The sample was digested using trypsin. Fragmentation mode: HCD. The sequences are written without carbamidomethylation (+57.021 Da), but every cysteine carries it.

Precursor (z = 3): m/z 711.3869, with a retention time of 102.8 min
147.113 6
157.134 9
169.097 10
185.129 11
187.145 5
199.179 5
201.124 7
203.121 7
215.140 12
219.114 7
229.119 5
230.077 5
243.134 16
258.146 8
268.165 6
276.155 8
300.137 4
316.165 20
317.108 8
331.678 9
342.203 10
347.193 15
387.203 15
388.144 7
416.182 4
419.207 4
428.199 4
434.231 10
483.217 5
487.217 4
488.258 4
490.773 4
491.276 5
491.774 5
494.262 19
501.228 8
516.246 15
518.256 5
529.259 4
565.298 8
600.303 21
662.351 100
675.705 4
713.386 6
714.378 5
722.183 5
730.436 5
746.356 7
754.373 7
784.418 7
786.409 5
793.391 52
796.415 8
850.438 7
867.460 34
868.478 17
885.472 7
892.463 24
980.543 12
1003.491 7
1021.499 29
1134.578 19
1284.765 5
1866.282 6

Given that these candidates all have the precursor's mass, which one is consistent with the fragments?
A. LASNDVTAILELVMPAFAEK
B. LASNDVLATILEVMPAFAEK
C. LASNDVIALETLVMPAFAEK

Answer: B
Matches (b and y ions) = 14 for A, 17 for B and 14 for C.

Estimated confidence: 0.99
Labelled peaks:
y1: 147.113
y2: 276.155
y3: 347.193
y4: 494.262
y5: 565.298
y6: 662.351
y6^2+: 331.678
y7: 793.391
y8: 892.463
y9: 1021.499
y10: 1134.578
b2: 185.129
b5: 501.228
b6: 600.303
b7: 713.386
b8: 784.418
b9: 885.472
y2-18: 258.146
y9-18: 1003.491
b5-18: 483.217
b9-18: 867.460
b10-18: 980.543
a2: 157.134
int(PA): 169.097
int(TI-28): 187.145
int(EV-28): 201.124
int(TI): 215.140
int(AF): 219.114
int(EV): 229.119
int(ND): 230.077
int(LE): 243.134
int(MPA): 300.137
int(PAF): 316.165
int(SND): 317.108
int(LEV): 342.203
int(PAFA): 387.203
int(ASND): 388.144
int(PAFAE): 516.246